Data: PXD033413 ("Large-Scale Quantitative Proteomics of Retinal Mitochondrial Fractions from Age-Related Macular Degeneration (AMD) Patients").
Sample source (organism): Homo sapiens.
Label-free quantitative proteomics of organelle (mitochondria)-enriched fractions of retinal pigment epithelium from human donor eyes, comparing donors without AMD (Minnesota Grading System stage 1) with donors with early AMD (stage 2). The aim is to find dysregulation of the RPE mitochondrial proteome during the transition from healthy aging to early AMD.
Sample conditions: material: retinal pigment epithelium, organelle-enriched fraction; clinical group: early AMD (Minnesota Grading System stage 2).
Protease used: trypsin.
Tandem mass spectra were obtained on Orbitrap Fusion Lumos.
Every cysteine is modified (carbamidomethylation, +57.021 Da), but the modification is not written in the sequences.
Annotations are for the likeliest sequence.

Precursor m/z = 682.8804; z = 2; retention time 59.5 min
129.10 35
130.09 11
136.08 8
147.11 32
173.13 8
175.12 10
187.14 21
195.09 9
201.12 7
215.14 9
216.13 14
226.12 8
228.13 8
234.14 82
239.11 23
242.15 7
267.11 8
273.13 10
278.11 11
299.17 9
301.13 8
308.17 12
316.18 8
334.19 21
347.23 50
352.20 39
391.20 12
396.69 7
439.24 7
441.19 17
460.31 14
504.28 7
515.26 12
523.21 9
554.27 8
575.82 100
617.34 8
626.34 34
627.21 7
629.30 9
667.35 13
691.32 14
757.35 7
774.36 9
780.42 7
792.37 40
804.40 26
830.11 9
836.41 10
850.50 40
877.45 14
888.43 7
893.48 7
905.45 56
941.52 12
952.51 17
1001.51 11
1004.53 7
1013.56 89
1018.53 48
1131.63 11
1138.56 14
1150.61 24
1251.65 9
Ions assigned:
m/z 129.10: y_1-H2O
m/z 130.09: y_1-NH3
m/z 136.08: Y immonium
m/z 147.11: y_1
m/z 173.13: int. LS-CO
m/z 187.14: a_2
m/z 201.12: int. LS
m/z 215.14: b_2
m/z 216.13: y_2-H2O
m/z 234.14: y_2
m/z 239.11: int. TH
m/z 273.13: int. HY-CO
m/z 278.11: int. YN
m/z 301.13: int. HY
m/z 334.19: b_3-H2O
m/z 347.23: y_3
m/z 352.20: b_3
m/z 391.20: int. NYL
m/z 396.69: b_6++
m/z 460.31: y_4
m/z 504.28: int. NYLI
m/z 515.26: b_4
m/z 575.82: y_9++
m/z 617.34: y_10-H2O++
m/z 626.34: y_10++
m/z 629.30: b_5
m/z 774.36: b_6-H2O
m/z 792.37: b_6
m/z 850.50: y_7
m/z 888.43: b_7-NH3
m/z 905.45: b_7
m/z 1001.51: b_8-NH3
m/z 1013.56: y_8
m/z 1018.53: b_8
m/z 1150.61: y_9
Suggested sequence: ITHYNYLILSK
ID confidence: high
Mods: none; Elemental formula: C65H101N15O17; Mass error: -2.7 ppm; Bonds covered: 10 of 10; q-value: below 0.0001; From protein: Complement C5 (C5, P01031); Species: Homo sapiens; Stretches of unproven order: none